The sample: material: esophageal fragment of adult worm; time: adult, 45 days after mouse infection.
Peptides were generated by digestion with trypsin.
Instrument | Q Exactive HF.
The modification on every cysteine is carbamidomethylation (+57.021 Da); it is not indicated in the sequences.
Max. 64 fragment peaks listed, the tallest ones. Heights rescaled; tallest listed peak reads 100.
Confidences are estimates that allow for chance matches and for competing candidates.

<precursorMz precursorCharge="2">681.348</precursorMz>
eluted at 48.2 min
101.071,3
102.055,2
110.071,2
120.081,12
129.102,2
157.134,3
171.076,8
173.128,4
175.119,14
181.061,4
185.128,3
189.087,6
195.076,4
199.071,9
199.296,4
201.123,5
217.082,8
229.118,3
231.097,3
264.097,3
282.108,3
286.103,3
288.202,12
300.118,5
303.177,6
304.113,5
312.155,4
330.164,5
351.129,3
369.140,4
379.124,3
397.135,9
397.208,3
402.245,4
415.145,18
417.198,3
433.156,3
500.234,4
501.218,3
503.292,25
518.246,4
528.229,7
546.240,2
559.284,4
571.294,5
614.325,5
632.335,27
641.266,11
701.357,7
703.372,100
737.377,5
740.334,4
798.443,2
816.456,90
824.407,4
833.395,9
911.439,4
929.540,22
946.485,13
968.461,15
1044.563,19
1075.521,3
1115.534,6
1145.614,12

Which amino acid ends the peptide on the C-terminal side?
The residue is arginine (R).

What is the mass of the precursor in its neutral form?
In daltons, 1360.681, from (m/z − 1.00728) × 2.

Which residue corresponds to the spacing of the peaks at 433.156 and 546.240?
The observed gap, 113.084, agrees with the residue mass of leucine or isoleucine (L/I), 113.084.

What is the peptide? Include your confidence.
ESTDLLAETVQR [firm]

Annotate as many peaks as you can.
{"101.071": "imm Q", "102.055": "a1", "157.134": "int(LA-CO)", "173.128": "int(TV-CO)", "175.119": "y1", "185.128": "int(LA)", "189.087": "a2", "199.071": "b2-H2O", "201.123": "int(TV)", "217.082": "b2", "229.118": "int(DL)", "231.097": "int(ET)", "286.103": "int(STD-H2O)", "300.118": "b3-H2O", "303.177": "y2", "304.113": "int(STD)", "312.155": "int(TDL-H2O)", "330.164": "int(TDL)", "402.245": "y3", "415.145": "b4-H2O", "417.198": "int(STDL)", "433.156": "b4", "503.292": "y4", "518.246": "a5", "528.229": "b5-H2O", "546.240": "b5", "614.325": "y5-H2O", "632.335": "y5", "703.372": "y6", "798.443": "y7-H2O", "816.456": "y7", "929.540": "y8", "1044.563": "y9", "1145.614": "y10"}